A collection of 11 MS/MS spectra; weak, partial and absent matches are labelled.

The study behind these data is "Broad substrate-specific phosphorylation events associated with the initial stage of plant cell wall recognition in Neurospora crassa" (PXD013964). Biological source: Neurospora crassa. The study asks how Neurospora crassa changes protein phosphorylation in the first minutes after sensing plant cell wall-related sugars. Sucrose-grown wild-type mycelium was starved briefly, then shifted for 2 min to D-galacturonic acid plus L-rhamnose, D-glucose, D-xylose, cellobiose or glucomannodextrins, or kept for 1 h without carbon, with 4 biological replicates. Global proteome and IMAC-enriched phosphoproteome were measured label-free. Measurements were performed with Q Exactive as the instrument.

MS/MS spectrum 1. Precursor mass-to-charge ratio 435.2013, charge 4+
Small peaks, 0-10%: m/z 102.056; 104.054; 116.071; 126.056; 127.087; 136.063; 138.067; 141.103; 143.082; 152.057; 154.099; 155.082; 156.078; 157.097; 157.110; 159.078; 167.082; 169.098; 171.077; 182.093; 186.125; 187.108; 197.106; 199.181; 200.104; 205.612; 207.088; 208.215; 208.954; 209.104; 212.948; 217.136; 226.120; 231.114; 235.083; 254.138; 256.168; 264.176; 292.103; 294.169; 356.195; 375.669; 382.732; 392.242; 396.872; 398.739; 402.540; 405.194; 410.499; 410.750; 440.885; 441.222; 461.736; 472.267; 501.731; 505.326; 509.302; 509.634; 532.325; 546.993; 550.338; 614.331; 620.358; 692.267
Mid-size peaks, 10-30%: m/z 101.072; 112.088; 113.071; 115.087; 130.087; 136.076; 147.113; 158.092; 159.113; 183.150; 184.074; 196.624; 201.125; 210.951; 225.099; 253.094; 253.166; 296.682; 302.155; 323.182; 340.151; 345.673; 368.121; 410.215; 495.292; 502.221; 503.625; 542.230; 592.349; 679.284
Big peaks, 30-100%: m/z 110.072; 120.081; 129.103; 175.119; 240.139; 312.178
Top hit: S[Phospho]PRSPIQAAAHDDHR
Estimated probability: 65%
Competing matches: SPRS[Phospho]PIQAAAHDDHR (confidence 35%)
Measured neutral mass: 1736.776 Da
Annotation (best match): immonium Q (101.07) | immonium H (110.07) | immonium R-NH3 (112.09) | y1-H2O (157.11) | y1-NH3 (158.09) | b2-H3PO4 (167.08) | y1 (175.12) | b4-H3PO4++ (205.61) | b5-H3PO4++ (254.14) | y2-H2O (294.17) | y2 (312.18) | b3-H3PO4 (323.18) | y5++ (340.15) | int(HDD) (368.12) | y6++ (375.67) | b4-H3PO4 (410.22) | y9-H2O++ (501.73) | y9-NH3++ (502.22) | y4 (542.23) | b6-H3PO4 (620.36) | y5 (679.28)

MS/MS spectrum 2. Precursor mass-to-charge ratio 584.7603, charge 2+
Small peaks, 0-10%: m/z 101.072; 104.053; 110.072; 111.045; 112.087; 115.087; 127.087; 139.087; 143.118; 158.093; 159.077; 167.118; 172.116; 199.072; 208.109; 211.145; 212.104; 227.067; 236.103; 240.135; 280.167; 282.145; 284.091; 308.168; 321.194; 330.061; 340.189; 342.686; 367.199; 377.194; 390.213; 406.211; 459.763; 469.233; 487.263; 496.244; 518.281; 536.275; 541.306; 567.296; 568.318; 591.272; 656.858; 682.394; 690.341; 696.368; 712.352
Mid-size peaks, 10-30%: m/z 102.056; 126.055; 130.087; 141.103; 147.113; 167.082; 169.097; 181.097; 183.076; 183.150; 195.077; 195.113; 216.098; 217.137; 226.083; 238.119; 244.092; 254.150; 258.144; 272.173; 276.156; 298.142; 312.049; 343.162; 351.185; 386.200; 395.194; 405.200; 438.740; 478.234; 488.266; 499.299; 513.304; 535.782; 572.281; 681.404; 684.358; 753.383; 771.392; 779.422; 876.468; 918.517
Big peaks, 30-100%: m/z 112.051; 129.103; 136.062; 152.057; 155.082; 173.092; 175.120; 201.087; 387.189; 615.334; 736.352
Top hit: EAVSS[Phospho]PIEEK
Estimated probability: 70%
Competing matches: EAVS[Phospho]SPIEEK (confidence 25%)
Measured neutral mass: 1167.506 Da
Annotation (best match): a1 (102.06) | y1-H2O (129.10) | y1-NH3 (130.09) | y1 (147.11) | a2 (173.09) | b2-H2O (183.08) | b2 (201.09) | y2-H2O (258.14) | y2 (276.16) | b3-H2O (282.15) | y5++ (308.17) | int(PIE) (340.19) | y6-H3PO4++ (342.69) | y7-H3PO4++ (386.20) | b4 (387.19) | y3 (405.20) | y3 M+1 (406.21) | int(PIEE) (469.23) | y4 (518.28) | precursor-H3PO4++ (535.78) | precursor-H3PO4++ M+1 (536.28) | y5 (615.33) | y6-H3PO4 (684.36) | y7-H3PO4 (771.39)

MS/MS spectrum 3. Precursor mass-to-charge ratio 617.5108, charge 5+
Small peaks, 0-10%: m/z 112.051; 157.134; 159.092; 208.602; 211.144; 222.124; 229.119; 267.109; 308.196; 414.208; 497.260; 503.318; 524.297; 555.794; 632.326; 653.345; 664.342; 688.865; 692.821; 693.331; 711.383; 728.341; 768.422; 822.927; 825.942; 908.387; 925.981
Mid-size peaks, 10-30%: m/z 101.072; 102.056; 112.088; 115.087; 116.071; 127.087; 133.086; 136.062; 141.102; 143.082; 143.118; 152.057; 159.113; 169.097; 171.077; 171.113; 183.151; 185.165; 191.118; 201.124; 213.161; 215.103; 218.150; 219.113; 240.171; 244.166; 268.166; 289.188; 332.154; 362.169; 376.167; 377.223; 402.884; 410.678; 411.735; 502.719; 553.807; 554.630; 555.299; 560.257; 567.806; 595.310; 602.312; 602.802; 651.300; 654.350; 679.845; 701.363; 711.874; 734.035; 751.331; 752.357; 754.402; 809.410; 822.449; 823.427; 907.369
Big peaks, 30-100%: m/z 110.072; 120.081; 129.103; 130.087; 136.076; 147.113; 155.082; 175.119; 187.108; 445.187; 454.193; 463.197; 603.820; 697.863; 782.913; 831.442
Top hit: RRDS[Phospho]GVSSPPISTPGISTPGTESPHGLRR with an M+2 precursor
Estimated probability: 90%
Backbone bonds with an ion: 12 of 28; Measured neutral mass: 3082.518 Da (M+2 peak)
Annotation: immonium E (102.06) | immonium H (110.07) | immonium R-NH3 (112.09) | int(PG-CO) (127.09) | int(GI-CO) (143.12) | int(PG) (155.08) | int(VS-CO) (159.11) | int(VS-H2O) (169.10) | int(GI) (171.11) | y1 (175.12) | int(PI-CO) (183.15) | int(VS) (187.11) | int(IS) (201.12) | int(PI) (211.14) | int(PGI) (268.17) | int(PPI) (308.20) | b6++ (376.17) | y11+++ (402.88) | b7-H2O++ (410.68) | y7++ (411.74) | b8-H3PO4++ (414.21) | b8-H2O++ (454.19) | b8++ (463.20) | b4-H3PO4 (497.26) | b9-H2O++ (502.72) | y16+++ (554.63) | y10++ (555.30) | y10++ M+1 (555.79) | b10++ (560.26) | b11-H3PO4++ (567.81) | y11-NH3++ (595.31) | y11++ (603.82) | b12-H2O++ (651.30) | b6-H3PO4 (653.35) | y12++ (654.35) | y13-H2O++ (688.87) | y13++ (697.86) | b6 (751.33) | y14++ (754.40) | y15++ (782.91) | y16-NH3++ (822.93) | y16-NH3++ M+1 (823.43) | y16++ (831.44) | b8-H2O (907.37) | b8-H2O M+1 (908.39)

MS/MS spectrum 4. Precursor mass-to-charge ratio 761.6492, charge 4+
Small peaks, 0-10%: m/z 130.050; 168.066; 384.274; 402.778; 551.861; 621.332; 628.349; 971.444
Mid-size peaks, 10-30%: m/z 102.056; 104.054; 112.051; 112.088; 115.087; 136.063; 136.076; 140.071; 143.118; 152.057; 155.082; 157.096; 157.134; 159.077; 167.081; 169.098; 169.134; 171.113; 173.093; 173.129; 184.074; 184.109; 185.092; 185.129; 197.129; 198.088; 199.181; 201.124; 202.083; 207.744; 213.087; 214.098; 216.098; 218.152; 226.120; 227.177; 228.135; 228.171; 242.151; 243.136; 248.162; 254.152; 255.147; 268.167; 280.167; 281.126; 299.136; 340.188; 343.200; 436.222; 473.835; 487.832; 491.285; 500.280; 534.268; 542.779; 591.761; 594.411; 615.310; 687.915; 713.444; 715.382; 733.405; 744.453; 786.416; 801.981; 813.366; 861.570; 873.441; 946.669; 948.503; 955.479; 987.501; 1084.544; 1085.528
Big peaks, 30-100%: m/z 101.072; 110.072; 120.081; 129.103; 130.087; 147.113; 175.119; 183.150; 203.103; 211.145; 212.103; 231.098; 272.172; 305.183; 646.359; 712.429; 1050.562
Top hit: no reliable match
Measured neutral mass: 3042.568 Da

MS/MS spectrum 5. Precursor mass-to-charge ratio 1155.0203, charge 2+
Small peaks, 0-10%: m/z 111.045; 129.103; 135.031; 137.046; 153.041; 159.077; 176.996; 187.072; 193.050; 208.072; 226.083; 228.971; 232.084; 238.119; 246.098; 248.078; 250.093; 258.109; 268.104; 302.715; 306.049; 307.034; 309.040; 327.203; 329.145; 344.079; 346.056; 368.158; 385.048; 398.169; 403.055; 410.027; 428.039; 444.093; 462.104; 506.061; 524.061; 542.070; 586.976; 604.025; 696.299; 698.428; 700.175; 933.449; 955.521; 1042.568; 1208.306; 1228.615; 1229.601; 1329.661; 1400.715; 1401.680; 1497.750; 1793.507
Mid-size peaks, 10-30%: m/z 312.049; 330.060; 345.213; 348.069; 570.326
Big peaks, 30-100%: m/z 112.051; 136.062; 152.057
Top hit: no peptide assigned
Measured neutral mass: 2308.026 Da

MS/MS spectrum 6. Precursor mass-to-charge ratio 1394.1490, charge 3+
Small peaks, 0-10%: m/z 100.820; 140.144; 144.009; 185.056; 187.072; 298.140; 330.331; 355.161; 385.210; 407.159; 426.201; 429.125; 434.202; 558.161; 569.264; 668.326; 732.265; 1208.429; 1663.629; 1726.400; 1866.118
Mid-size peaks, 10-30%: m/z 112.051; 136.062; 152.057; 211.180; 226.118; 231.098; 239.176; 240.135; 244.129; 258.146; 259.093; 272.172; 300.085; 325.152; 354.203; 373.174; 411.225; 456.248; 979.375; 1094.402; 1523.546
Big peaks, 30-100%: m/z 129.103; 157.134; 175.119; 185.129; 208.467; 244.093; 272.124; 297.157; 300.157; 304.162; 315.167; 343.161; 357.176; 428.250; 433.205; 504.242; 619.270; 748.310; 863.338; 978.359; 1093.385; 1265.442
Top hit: no confident match
Measured neutral mass: 4179.425 Da

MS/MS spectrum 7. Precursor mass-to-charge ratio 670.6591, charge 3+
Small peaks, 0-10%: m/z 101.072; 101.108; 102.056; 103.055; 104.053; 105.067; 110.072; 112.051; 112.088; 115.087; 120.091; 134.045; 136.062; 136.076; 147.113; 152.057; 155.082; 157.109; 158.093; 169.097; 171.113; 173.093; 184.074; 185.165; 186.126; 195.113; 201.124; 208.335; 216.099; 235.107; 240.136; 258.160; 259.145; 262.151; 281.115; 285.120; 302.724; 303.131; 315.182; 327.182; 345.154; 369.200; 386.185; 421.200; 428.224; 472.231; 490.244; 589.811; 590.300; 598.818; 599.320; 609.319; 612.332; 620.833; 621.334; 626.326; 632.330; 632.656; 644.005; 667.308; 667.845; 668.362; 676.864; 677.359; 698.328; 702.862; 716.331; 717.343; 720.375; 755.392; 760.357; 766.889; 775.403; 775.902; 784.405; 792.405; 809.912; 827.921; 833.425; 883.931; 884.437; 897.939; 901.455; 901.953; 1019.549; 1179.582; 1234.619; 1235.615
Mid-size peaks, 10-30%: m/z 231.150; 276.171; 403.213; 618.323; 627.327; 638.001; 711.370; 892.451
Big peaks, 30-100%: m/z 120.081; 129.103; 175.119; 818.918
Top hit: KFSQSVGPGAVRPES[Phospho]PMR
Estimated probability: 75%
Competing matches: KFSQS[Phospho]VGPGAVRPESPMR (confidence 20%)
Measured neutral mass: 2008.955 Da
Annotation (best match): immonium Q (101.07) | a1 (101.11) | immonium E (102.06) | immonium M (104.05) | immonium R-NH3 (112.09) | immonium F (120.08) | int(GP) (155.08) | y1-H2O (157.11) | y1-NH3 (158.09) | int(AV) (171.11) | y1 (175.12) | int(SQ) (216.10) | int(FS) (235.11) | b2-H2O (258.16) | b2-NH3 (259.15) | b2 (276.17) | int(SQS-H2O) (285.12) | int(SQS) (303.13) | y3-NH3 (386.19) | y3 (403.21) | y4-H3PO4 (472.23) | y11-H3PO4++ (589.81) | b12-NH3++ (599.32) | y12-H3PO4++ (618.32) | precursor-H3PO4+++ (638.00) | y12++ (667.31) | b6 (677.36) | y6-H3PO4 (698.33) | y14-H3PO4++ (711.37) | b15-H3PO4++ (755.39) | y14++ (760.36) | y15-H3PO4++ (775.40) | y15-H3PO4++ M+1 (775.90) | y16-H3PO4++ (818.92) | y17-H3PO4++ (892.45)

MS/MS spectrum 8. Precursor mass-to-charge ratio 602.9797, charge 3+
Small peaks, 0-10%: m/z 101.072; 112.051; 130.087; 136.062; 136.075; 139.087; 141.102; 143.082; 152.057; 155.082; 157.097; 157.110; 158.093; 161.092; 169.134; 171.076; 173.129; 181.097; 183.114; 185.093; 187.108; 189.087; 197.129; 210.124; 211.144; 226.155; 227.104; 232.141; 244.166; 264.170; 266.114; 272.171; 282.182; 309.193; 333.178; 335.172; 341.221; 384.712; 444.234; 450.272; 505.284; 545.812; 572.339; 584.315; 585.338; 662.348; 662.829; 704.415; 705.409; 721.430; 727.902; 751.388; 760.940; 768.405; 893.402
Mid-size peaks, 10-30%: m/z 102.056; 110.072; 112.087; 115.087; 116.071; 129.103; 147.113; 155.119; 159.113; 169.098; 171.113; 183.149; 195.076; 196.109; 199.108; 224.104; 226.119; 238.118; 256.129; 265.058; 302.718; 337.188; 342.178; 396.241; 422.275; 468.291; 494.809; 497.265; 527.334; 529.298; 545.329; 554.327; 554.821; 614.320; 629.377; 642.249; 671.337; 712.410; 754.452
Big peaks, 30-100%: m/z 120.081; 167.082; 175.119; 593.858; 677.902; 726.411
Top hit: STPS[Phospho]PAPTGPLPRPPVR
Estimated probability: 98%
Backbone bonds with an ion: 8 of 16; Measured neutral mass: 1805.917 Da
Annotation: immonium R-NH3 (112.09) | y1-H2O (157.11) | y1-NH3 (158.09) | a2 (161.09) | b2-H2O (171.08) | y1 (175.12) | b2 (189.09) | int(PTG-H2O) (238.12) | int(PTG) (256.13) | y4 (468.29) | y9++ (494.81) | y10++ (545.33) | y11-NH3++ (585.34) | y11++ (593.86) | y12++ (629.38) | y13++ (677.90) | y6-NH3 (704.42) | y6-NH3 M+1 (705.41) | y14-H3PO4++ (712.41) | y15-H3PO4++ (760.94)

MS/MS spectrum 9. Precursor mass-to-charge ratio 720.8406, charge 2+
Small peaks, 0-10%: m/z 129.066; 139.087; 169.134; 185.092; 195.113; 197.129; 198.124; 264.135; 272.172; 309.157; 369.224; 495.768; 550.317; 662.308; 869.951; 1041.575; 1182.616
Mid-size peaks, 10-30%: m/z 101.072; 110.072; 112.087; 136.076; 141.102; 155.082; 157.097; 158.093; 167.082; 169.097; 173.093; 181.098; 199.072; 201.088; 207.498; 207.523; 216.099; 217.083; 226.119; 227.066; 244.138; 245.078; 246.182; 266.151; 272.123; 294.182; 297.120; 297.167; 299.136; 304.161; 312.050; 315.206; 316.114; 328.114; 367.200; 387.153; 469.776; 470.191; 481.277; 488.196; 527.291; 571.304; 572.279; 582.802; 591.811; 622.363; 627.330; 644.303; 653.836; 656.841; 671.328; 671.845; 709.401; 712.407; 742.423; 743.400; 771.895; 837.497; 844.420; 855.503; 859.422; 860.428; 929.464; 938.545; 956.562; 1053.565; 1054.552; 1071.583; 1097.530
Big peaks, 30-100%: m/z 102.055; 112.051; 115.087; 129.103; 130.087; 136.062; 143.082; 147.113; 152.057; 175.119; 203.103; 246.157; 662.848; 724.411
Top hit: AAEDTISRPS[Phospho]SVK
Estimated probability: 60%
Competing matches: AAEDTISRPSS[Phospho]VK (confidence 35%)
Measured neutral mass: 1439.667 Da
Annotation (best match): immonium E (102.06) | immonium R-NH3 (112.09) | a2 (115.09) | y1-H2O (129.10) | y1-NH3 (130.09) | b2 (143.08) | y1 (147.11) | y2 (246.18) | b3 (272.12) | y3-H2O (315.21) | int(AED) (316.11) | b4 (387.15) | b5-H2O (470.19) | b5 (488.20) | precursor-H3PO4++ (671.85) | y7-H3PO4 (742.42) | b8 (844.42) | y8-H3PO4 (855.50) | y9-H3PO4 (956.56) | y10-H3PO4 (1071.58) | b11-H3PO4 (1097.53)

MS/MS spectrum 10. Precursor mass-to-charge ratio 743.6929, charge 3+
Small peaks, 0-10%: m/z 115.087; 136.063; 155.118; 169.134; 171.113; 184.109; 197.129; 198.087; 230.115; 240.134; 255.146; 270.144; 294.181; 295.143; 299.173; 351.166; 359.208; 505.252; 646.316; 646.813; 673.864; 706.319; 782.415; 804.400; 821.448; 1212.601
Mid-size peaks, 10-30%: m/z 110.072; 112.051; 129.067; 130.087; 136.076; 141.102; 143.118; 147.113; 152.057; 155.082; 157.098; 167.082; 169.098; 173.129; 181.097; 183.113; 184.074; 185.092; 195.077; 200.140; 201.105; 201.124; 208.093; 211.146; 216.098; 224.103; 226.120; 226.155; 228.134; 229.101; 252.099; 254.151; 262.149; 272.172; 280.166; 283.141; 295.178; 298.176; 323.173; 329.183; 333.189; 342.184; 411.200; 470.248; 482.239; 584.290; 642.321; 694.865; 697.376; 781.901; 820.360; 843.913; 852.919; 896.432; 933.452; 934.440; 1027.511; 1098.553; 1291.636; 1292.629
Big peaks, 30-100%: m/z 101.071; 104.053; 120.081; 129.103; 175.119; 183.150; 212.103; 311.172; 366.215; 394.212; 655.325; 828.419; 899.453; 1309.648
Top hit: unknown
Measured neutral mass: 2228.057 Da

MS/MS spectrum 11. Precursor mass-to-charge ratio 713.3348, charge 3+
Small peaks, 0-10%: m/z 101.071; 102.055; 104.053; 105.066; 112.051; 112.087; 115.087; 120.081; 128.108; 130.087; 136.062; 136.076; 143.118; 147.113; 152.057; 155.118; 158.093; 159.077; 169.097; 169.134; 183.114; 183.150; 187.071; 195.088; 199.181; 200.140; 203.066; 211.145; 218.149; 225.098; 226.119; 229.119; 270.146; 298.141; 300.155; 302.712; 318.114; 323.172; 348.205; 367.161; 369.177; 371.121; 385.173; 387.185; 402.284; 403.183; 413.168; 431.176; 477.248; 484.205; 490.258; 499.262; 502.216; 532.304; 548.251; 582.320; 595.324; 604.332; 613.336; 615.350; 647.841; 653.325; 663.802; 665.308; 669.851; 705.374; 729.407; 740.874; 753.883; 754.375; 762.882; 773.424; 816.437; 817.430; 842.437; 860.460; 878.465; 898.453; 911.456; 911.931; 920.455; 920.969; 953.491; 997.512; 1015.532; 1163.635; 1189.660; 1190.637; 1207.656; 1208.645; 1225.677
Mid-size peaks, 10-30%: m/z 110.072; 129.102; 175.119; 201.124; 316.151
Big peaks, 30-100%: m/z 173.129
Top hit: SIDSIDAMPLHSS[Phospho]NTSVKR
Estimated probability: 40%
Competing matches: SIDSIDAMPLHSSNTS[Phospho]VKR (confidence 30%); SIDSIDAMPLHSSNT[Phospho]SVKR (confidence 15%); SIDSIDAMPLHS[Phospho]SNTSVKR (confidence 10%)
Measured neutral mass: 2136.983 Da
Annotation (best match): immonium M (104.05) | immonium H (110.07) | immonium R-NH3 (112.09) | y1-NH3 (158.09) | int(DA-CO) (159.08) | a2 (173.13) | y1 (175.12) | b2-H2O (183.11) | int(PL-CO) (183.15) | int(DA) (187.07) | b2 (201.12) | int(DS) (203.07) | int(PL) (211.15) | int(HS) (225.10) | int(ID) (229.12) | b3-H2O (298.14) | int(IDA) (300.16) | b3 (316.15) | int(DAM) (318.11) | int(PLH) (348.21) | b4-H2O (385.17) | int(SIDA) (387.19) | y3 (402.28) | b4 (403.18) | int(DSID) (431.18) | y9-H3PO4++ (499.26) | y9++ (548.25) | y11-H3PO4++ (604.33) | y11++ (653.33) | y12-H3PO4++ (669.85) | y13-H3PO4++ (705.37) | y14-H3PO4++ (762.88) | y7-H3PO4 (773.42) | y8-H3PO4 (860.46) | y16++ (911.93) | y17-H3PO4++ (920.46) | y17-H3PO4++ M+1 (920.97) | y9-H3PO4 (997.51) | y11-H3PO4 (1207.66) | y11-H3PO4 M+1 (1208.65)